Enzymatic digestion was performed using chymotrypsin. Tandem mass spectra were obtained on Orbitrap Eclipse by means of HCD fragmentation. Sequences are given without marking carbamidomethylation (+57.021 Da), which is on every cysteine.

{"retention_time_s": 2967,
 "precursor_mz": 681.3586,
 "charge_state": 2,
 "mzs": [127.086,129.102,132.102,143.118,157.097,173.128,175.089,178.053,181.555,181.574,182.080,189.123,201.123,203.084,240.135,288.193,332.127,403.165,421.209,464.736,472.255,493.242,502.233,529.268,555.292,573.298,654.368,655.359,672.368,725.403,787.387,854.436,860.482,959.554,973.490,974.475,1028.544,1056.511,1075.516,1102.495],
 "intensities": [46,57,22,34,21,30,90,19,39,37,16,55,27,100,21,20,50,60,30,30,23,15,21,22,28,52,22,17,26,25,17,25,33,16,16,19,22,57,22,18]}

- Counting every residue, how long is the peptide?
  The peptide has 14 residues.

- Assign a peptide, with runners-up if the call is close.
  AMEAVKQGSATVGL (prob. 99%)

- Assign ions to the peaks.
  b2 (203.084) | a2 (175.089) | b4 (403.165) | b11-H2O (1056.511) | VG-CO internal (129.102) | y2 (189.123) | b3 (332.127) | y9 (860.482) | TV-CO internal (173.128) | TV internal (201.123) | y1 (132.102) | VG internal (157.097) | b5 (502.233) | y3 (288.193) | y10 (959.554)

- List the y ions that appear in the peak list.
  y1, y2, y3, y9 and y10.

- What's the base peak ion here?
  Identity of m/z 203.084: b2 - the first 2 residues (AM), charge 1+.